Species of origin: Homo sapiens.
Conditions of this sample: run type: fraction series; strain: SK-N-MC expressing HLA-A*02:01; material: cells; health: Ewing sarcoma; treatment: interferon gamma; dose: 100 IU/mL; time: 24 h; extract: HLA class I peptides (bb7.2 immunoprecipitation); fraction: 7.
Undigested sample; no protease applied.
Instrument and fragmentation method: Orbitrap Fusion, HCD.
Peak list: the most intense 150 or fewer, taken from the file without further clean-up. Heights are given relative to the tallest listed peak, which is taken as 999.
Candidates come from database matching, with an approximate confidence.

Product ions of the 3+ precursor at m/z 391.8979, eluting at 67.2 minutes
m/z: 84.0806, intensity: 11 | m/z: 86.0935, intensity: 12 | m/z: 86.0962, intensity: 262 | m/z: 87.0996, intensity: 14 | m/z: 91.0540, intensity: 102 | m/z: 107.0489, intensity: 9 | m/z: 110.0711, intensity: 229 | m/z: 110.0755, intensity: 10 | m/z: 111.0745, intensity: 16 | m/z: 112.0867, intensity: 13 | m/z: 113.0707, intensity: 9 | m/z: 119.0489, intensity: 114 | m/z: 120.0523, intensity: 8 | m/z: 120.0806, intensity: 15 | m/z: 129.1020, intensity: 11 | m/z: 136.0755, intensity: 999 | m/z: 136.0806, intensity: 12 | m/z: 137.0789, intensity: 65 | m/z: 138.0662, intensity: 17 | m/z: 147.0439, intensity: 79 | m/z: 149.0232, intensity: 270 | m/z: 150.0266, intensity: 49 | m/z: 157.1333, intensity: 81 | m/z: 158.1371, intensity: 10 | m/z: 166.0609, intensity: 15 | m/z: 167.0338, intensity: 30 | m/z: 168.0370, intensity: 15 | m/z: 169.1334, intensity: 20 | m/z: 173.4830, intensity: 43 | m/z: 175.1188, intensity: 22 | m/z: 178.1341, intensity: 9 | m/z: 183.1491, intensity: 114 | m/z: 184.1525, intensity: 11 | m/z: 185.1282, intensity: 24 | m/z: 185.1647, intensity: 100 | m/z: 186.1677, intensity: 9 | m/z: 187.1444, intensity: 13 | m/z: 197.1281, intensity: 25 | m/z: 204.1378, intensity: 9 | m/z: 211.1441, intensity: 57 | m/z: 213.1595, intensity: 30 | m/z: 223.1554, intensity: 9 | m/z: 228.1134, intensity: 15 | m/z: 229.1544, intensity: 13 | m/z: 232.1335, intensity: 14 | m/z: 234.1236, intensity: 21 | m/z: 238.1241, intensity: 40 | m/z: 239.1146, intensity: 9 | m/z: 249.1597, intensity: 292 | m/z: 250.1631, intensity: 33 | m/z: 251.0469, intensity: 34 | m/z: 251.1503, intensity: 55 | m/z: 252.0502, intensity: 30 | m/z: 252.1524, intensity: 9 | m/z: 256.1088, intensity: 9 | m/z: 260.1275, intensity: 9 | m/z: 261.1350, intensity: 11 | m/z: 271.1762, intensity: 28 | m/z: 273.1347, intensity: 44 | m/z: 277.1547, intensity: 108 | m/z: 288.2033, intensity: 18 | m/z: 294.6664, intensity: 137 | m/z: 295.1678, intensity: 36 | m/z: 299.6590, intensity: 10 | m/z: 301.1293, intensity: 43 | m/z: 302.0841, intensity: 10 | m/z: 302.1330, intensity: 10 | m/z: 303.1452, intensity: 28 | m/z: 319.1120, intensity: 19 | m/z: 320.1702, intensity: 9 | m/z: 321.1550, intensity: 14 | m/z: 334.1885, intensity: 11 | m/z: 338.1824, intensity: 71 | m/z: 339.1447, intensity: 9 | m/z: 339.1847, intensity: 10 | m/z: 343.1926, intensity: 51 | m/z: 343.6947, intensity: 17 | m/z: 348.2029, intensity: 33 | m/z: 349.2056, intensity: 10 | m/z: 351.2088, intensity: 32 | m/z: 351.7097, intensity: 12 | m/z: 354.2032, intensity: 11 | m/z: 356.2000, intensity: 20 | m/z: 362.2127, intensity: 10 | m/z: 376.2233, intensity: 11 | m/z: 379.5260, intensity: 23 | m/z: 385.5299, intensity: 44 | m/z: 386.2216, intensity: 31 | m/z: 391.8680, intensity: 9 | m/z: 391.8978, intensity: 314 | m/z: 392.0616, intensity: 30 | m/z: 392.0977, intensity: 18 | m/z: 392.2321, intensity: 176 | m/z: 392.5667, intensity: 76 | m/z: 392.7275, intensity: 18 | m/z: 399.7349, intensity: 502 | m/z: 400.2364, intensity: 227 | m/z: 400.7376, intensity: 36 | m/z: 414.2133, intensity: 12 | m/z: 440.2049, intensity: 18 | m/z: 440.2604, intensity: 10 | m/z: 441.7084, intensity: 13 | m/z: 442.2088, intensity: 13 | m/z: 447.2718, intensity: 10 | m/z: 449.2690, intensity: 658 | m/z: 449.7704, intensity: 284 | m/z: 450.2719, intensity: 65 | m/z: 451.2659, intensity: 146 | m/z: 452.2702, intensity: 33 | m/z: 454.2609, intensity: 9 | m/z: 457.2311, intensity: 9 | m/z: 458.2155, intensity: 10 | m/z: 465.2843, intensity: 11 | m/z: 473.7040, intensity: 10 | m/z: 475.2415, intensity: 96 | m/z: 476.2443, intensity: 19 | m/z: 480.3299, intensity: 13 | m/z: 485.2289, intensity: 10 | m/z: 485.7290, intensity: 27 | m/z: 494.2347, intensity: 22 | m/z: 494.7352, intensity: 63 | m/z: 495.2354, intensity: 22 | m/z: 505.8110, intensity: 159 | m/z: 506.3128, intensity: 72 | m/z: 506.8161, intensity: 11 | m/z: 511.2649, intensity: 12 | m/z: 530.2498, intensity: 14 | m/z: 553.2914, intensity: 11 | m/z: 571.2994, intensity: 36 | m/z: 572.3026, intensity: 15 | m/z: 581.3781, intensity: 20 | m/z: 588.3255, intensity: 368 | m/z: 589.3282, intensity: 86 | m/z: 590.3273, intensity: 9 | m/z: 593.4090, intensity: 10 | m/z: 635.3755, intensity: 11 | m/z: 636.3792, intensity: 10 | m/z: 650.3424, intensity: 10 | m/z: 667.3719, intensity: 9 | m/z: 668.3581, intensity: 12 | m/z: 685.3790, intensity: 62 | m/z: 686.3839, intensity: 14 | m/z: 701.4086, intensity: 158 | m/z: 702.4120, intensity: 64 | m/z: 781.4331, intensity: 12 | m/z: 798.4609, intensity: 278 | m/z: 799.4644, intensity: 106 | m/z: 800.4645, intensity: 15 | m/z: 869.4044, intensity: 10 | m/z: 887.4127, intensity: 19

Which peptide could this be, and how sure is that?
#1 YLVPLHYRL (near certain)

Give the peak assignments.
288.20 -> y2, 451.27 -> y3, 588.33 -> y4, 294.67 -> y4(2+), 701.41 -> y5, 351.21 -> y5(2+), 798.46 -> y6, 399.73 -> y6(2+), 449.27 -> y7(2+), 505.81 -> y8(2+), 277.15 -> b2, 376.22 -> b3, 362.21 -> b6(2+), 271.18 -> y2-17, 571.30 -> y4-17, 781.43 -> y6-17, 249.16 -> a2, 386.22 -> precursor-17(3+), 391.90 -> precursor(3+), 169.13 -> VP-28 internal, 183.15 -> PL-28 internal, 185.16 -> LV-28 internal, 197.13 -> VP internal, 211.14 -> PL internal, 213.16 -> LV internal, 223.16 -> LH-28 internal, 251.15 -> LH internal, 273.13 -> HY-28 internal, 301.13 -> HY internal, 320.17 -> YR internal, 348.20 -> PLH internal, 414.21 -> LHY internal, 447.27 -> VPLH internal, 457.23 -> HYR internal, 511.26 -> PLHY internal, 667.37 -> PLHYR internal, 86.10 -> imm L/I, 110.07 -> imm H, 112.09 -> imm R-17, 136.08 -> imm Y, 87.10 -> imm L/I M+1, 111.07 -> imm H M+1, 137.08 -> imm Y M+1, 184.15 -> PL-28 internal M+1, 186.17 -> LV-28 internal M+1, 250.16 -> a2 M+1, 252.15 -> LH internal M+1, 295.17 -> y4(2+) M+1, 302.13 -> HY internal M+1, 349.21 -> PLH internal M+1, 351.71 -> y5(2+) M+1, 392.23 -> precursor(3+) M+1, 392.57 -> precursor(3+) M+2, 400.24 -> y6(2+) M+1, 400.74 -> y6(2+) M+2, 449.77 -> y7(2+) M+1, 450.27 -> y7(2+) M+2, 452.27 -> y3 M+1, 506.31 -> y8(2+) M+1, 506.82 -> y8(2+) M+2, 572.30 -> y4-17 M+1, 589.33 -> y4 M+1, 590.33 -> y4 M+2, 702.41 -> y5 M+1, 799.46 -> y6 M+1, 800.46 -> y6 M+2

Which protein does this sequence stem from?
Mitochondrial inner membrane protein Mpv17 (MPV17, P39210), residues 147 to 155.